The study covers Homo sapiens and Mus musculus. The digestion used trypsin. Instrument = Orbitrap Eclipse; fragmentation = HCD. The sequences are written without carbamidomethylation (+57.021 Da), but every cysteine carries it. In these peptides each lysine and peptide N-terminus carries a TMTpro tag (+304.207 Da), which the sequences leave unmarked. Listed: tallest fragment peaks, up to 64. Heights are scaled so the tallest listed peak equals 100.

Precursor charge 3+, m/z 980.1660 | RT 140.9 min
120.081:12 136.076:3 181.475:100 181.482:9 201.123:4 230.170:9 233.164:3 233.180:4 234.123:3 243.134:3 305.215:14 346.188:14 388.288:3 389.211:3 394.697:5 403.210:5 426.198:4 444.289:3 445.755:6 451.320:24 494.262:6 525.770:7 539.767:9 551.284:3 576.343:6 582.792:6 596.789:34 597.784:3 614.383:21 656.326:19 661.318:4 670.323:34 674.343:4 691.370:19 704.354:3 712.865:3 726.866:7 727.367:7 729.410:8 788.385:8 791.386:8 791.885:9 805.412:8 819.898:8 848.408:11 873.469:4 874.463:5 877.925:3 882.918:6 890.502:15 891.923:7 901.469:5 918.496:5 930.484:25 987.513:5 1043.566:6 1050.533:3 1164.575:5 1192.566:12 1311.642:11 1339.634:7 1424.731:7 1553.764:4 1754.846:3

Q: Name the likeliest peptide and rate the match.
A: RDDNICNFLEGGSLIGGSDYK [99%]

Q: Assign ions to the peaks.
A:
120.08 → imm F
136.08 → imm Y
201.12 → int SL
243.13 → int LE
305.22 → whole tag
346.19 → b3^2
394.70 → b4-17^2
403.21 → b4^2
451.32 → y1
539.77 → b6^2
576.34 → b2
596.79 → b7^2
614.38 → y2
661.32 → b8-18^2
670.32 → b8^2
674.34 → b3-17
691.37 → b3
726.87 → b9^2
727.37 → b9^2 iso1
729.41 → y3
788.39 → b4-17
791.39 → b10^2
791.89 → b10^2 iso1
805.41 → b4
819.90 → b11^2
848.41 → b12^2
873.47 → y5
882.92 → b13-18^2
890.50 → a5
891.92 → b13^2
901.47 → b5-17
918.50 → b5
930.48 → y6
1043.57 → y7
1164.58 → a7
1192.57 → b7
1311.64 → a8
1339.63 → b8